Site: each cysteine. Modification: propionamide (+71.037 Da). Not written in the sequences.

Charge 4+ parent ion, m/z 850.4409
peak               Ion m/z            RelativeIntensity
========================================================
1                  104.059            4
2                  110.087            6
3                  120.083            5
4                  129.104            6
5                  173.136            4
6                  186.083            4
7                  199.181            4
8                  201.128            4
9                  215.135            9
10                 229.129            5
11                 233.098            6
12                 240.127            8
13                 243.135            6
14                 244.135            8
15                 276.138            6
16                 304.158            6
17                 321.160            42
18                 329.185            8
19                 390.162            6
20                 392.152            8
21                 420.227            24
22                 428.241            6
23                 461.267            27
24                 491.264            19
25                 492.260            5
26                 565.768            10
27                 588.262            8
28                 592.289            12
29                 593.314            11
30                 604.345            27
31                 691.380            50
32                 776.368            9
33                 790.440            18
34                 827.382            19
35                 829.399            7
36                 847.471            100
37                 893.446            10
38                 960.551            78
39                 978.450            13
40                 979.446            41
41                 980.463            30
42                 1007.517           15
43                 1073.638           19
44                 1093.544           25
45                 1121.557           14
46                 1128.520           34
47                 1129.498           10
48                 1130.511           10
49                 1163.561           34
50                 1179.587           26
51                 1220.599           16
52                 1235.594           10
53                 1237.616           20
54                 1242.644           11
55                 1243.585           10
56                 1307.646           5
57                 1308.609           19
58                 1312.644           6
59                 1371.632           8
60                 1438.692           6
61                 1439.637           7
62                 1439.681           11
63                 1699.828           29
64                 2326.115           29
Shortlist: {"IDKFM(+15.99)LELDGTENKSQFGANAILGVSLAVCK": 0.90}
PTMs: oxidation on M5 | Elemental formula: C149H244N38O48S2 | Calculated mass: 3397.7262 Da | Explained intensity: 47% | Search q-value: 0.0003 | Measured neutral mass: 3397.734 Da
Peak annotations: 120.08 is imm. F, 129.10 is y(1)-H2O, 243.14 is internal LE, 244.14 is b(4)-NH3 2+, 321.16 is y(2), 420.23 is y(3), 491.26 is y(4), 604.35 is y(5), 691.38 is y(6), 790.44 is y(7), 847.47 is y(8), 893.45 is b(7), 960.55 is y(9), 1073.64 is y(10), 1121.56 is b(9), 1163.56 is b(21) 2+, 2326.12 is b(21)

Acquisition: Species of origin: Dicentrarchus labrax. Conditions of this sample: run type: pooled QC. Digestion was done with trypsin. Spectrometer: TripleTOF 5600.